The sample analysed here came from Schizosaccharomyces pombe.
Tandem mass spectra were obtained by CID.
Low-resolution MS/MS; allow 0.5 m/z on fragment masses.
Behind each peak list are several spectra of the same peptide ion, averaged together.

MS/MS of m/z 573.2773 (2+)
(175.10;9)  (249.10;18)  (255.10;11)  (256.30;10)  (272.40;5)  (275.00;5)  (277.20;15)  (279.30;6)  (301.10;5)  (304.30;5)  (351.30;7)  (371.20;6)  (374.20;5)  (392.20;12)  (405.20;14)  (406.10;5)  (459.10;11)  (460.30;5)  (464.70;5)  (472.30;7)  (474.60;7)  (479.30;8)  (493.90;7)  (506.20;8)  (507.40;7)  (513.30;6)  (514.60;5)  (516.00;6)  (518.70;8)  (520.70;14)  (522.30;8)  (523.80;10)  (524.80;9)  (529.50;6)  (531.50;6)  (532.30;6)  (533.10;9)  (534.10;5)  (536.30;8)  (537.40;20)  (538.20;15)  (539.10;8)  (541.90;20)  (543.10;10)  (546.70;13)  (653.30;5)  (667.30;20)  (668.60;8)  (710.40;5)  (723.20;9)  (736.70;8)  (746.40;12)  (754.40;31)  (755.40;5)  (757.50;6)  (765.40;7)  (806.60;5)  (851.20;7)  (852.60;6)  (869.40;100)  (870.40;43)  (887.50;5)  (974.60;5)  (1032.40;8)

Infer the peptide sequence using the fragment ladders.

Precursor: m/z 573.2773; charge: 2+; neutral mass: 1144.540 Da.

The y series goes from the C-terminus, and its starting value is water plus a proton (19.018):
y1 175.10: +156.08 = R
y2 304.30: +129.20 = E
y3 405.20: +100.90 = T
y5 667.30: +262.10 = perhaps D + F, or D + M(+15.99), or M + M, or V + Y (order unknown)
y6 754.40: +87.10 = S
y7 869.40: +115.00 = D
y8 1032.40: +163.00 = Y
Final y -> MH+: 113.15 = L/I

Reading the b ions from the N-terminus, with a proton (1.007) as the start:
b2 277.20: +276.19 = perhaps E + F, or E + M(+15.99), or L/I + Y (order unknown)
b3 392.20: +115.00 = D
b4 479.30: +87.10 = S

Reading, N- to C-terminus: LYDS[262.10]TER (unresolved stretches are given as masses). Each L may be isoleucine.

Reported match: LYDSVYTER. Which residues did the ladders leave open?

262.10: VY, 262.132 by calculation
Calculated mass 1144.540 Da; observed 1144.540 Da.

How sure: high, 99%
Peaks accounted for:
175.10 y1
249.10 a2
277.20 b2
304.30 y2
374.20 b3-H2O
392.20 b3
405.20 y3
406.10 y3 iso1
479.30 b4
667.30 y5
754.40 y6
755.40 y6 iso1
869.40 y7
870.40 y7 iso1
1032.40 y8